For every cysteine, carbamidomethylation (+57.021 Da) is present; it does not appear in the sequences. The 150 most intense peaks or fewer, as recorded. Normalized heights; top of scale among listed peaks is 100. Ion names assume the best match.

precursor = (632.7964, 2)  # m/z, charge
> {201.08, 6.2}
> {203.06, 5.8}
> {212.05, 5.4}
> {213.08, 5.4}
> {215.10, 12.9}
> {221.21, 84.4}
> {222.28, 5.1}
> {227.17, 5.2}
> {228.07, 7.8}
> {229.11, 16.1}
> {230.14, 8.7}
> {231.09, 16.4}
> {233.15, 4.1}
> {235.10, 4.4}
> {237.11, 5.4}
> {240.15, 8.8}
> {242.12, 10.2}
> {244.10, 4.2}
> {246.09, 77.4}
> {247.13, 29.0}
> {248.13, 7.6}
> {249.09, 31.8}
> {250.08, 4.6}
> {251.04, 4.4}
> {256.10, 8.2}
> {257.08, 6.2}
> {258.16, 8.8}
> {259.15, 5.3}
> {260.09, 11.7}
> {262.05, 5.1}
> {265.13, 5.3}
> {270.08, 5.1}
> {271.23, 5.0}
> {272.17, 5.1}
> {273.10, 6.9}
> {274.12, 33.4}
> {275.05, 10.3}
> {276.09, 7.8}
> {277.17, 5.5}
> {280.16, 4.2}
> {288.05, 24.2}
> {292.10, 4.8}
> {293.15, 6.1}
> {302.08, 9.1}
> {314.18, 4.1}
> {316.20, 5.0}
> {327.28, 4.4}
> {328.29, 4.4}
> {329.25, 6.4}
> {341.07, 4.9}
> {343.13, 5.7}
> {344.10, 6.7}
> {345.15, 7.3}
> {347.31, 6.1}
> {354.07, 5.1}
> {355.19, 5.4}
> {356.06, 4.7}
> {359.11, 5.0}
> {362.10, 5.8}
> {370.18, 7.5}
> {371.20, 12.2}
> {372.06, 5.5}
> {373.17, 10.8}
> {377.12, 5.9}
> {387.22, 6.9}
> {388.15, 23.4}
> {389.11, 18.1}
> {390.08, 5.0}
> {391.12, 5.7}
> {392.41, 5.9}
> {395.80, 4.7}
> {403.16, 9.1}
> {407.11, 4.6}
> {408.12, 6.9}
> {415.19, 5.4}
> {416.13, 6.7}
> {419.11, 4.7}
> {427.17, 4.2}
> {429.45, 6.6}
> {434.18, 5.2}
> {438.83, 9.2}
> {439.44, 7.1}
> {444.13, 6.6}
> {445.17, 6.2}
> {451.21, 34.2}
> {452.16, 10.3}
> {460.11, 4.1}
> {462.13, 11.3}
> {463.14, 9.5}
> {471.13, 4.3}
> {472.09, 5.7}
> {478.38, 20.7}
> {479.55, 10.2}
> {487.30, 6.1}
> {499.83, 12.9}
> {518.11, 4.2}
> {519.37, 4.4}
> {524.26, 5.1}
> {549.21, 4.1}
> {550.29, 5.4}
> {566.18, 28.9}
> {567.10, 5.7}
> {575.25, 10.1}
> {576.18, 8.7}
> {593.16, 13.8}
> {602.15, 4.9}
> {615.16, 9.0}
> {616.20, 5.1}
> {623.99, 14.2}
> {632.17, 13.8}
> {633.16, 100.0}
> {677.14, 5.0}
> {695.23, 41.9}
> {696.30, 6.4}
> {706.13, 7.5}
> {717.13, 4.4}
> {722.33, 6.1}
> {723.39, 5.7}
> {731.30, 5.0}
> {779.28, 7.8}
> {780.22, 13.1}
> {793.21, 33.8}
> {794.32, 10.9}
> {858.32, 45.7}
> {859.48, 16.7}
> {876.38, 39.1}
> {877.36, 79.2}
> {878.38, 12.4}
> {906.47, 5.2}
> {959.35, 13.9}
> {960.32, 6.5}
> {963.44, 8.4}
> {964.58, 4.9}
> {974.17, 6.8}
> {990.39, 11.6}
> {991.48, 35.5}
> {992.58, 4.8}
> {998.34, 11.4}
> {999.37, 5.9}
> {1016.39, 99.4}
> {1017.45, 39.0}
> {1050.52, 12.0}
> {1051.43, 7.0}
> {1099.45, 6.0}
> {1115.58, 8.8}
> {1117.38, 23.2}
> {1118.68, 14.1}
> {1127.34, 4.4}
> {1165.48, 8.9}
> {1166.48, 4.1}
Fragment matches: 231.09 (b2-H2O), 249.09 (b2), 270.08 (y2-H2O), 288.05 (b3-H2O or y2), 407.11 (b4), 434.18 (y3-NH3), 451.21 (y3), 452.16 (y3 isotope), 549.21 (y4-NH3), 566.18 (y4), 567.10 (y4 isotope), 623.99 (p-H2O^2), 695.23 (y5), 696.30 (y5 isotope), 858.32 (y6), 859.48 (y6 isotope), 959.35 (y7), 960.32 (y7 isotope), 998.34 (y8-H2O), 1016.39 (y8), 1017.45 (y8 isotope), 1099.45 (y9-H2O), 1117.38 (y9)
Likeliest peptide: FTGTYEDYLR, probability 99%
Chemical formula: C58H81N13O19 | Theoretical neutral mass: 1263.5772 Da | Matched intensity: 26% | Bond coverage: 7 of 9 | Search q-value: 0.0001 | Protein match: D-alanyl-D-alanine carboxypeptidase DacF (dacF, P38422) | Location: 195-204 | Species: Bacillus subtilis | Neutral mass: 1263.578 Da | Stretches of unproven order: Y8-R10

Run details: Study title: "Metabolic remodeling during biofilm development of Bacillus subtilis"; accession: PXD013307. The specimen is from Bacillus subtilis subsp. subtilis NCIB 3610 = ATCC 6051 = DSM 10. Conditions of this sample: strain: NCIB 3610; material: pellicle biofilm cells; time: 32 h. Digestion protease: trypsin. Fragmentation = HCD. The fragment scans are low resolution (about ±0.5 m/z).